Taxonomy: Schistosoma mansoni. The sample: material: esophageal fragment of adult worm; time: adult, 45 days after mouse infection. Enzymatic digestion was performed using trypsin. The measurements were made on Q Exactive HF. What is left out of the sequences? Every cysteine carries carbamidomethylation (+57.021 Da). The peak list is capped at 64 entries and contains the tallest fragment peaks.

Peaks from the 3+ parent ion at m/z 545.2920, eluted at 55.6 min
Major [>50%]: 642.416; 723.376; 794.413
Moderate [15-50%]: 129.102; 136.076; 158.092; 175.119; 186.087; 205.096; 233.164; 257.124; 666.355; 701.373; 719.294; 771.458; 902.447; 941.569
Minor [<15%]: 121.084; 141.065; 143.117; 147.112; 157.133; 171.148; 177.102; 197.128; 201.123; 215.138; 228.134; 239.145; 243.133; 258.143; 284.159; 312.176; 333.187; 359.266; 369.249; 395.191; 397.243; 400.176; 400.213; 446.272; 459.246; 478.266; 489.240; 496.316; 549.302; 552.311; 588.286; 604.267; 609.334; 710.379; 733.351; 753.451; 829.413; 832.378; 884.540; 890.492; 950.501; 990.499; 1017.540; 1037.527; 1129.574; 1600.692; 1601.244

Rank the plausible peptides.
NAAVGLASGVAGGYLASR
Posterior probability: 99%

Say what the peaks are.
imm Y 136.076, a2 158.092, y1 175.119, b2 186.087, int. AVG 228.134, b3 257.124, y3 333.187, y4 446.272, y5 609.334, y6 666.355, y7 723.376, y8 794.413, y10 950.501, y11 1037.527
Probably mixed in: FGIEPSVLVK [z=2] - y1 147.112, b2 205.096, y3 359.266, y6 642.416, y7 771.458, y8 884.540, y9 941.569